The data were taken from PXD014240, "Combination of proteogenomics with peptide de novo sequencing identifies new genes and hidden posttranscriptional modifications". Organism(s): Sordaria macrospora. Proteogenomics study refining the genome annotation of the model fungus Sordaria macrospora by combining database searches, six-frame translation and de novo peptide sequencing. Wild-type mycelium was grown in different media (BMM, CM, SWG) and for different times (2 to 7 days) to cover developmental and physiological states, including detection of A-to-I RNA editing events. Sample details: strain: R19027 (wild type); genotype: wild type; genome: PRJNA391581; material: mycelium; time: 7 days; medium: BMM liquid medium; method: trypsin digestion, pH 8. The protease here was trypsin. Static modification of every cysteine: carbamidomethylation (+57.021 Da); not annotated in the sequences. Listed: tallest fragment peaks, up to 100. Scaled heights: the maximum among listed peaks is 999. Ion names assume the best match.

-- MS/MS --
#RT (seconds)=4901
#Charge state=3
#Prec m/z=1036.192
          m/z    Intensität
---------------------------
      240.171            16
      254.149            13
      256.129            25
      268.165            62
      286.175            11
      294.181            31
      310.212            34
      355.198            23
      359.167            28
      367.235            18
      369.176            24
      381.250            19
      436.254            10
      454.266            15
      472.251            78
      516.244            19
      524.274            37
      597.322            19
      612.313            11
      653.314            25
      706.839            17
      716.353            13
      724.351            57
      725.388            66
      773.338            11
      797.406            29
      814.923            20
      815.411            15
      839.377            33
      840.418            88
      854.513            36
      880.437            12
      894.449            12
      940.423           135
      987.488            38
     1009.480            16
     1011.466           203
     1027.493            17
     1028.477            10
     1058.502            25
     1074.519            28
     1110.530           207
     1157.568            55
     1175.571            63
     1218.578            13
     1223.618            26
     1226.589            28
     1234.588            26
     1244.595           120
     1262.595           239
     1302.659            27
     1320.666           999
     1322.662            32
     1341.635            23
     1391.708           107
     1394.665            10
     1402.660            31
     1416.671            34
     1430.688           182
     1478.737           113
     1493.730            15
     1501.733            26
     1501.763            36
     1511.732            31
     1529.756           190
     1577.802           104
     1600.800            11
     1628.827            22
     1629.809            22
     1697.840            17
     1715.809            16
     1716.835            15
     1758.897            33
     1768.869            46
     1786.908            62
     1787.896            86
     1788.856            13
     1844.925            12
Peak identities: 294.181 y2 +FK; 524.274 y4 +TE; 653.314 y5 +E; 724.351 y6 +A; 839.377 y7 +D; 940.423 y8 +T; 1011.466 y9 +A; 1110.530 y10 +V; 1223.618 y11 +I; 612.313 y11^2; 1320.666 y12 +P; 1391.708 y13 +A; 1478.737 y14 +S; 1577.802 y15 +V; 359.167 b3 +SDR; 472.251 b4 +I; 725.388 b7 +PGV; 840.418 b8 +D; 987.488 b9 +F; 1074.519 b10 +S; 1175.571 b11 +T; 1262.595 b12 +S; 1430.688 b14 +PA; 1529.756 b15 +V; 1628.827 b16 +V; 814.923 b16^2; 1786.908 b18 +SA; 1302.659 y12-18; 1501.763 y29-17^2; 1157.568 b11-18; 1244.595 b12-18; 1341.635 b13-18; 706.839 b14-18^2; 1697.840 b17-18; 1768.869 b18-18; 1758.897 a18; 254.149 PGV internal; 256.129 SPA internal; 268.165 IPG internal; 286.175 VVS internal; 310.212 PIV internal; 355.198 SPAV internal; 367.235 IPGV internal; 369.176 PGVD internal; 381.250 APIV internal; 454.266 PAVVS internal; 516.244 PGVDF internal; 597.322 PIVATD internal
Plausible peptides: {"SDRIPGVDFSTSPAVVSAPIVATDAETEFK": "99%"}
Modified residues: none
Elemental formula: C137H216N34O48
Cleavages seen: 22 of 29
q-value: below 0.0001
Taxon: Sordaria macrospora
Precursor neutral mass: 3105.554 Da
Order not fixed by the main ion series: S1-R3, P5-V7, P13-A14, T27-E28, F29-K30